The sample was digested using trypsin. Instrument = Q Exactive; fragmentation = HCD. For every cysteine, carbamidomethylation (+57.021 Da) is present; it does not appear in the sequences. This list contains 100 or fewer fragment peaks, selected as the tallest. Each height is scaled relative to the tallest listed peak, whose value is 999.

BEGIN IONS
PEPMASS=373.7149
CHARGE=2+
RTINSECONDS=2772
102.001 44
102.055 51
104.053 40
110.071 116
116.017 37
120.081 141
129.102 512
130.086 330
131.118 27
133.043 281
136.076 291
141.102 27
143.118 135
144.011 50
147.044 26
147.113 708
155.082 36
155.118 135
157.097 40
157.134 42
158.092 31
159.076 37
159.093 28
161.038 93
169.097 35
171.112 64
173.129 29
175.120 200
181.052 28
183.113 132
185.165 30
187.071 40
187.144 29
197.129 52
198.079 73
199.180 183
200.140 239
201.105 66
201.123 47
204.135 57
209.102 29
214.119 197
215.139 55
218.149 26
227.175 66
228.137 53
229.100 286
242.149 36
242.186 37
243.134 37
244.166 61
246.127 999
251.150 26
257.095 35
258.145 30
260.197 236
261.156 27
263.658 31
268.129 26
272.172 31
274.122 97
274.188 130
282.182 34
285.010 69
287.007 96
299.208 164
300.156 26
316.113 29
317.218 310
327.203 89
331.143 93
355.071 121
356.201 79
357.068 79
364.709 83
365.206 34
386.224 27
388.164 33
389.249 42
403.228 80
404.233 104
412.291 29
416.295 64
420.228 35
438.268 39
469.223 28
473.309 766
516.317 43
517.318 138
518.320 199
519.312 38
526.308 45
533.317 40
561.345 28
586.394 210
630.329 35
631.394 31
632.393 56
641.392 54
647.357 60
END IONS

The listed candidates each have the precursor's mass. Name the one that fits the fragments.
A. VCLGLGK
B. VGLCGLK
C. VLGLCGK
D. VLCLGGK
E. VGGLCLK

E: VGGLCLK.

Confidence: 0.90
Matched peaks: y1 = 147.113 | a2 = 129.102 | y1-17 = 130.086 | Imm-C(cam) = 133.043 | y2 = 260.197 | b3 = 214.119 | a4 = 299.208 | GLC internal = 331.143 | b4 = 327.203 | parent-18^2 = 364.709 | y6 = 647.357 | y4 = 533.317 | b2 = 157.097 | y2-18 = 242.186 | y6-17 = 630.329 | y3 = 420.228 | parent-17^2 = 365.206 | GGLC internal = 388.164 | b5-18 = 469.223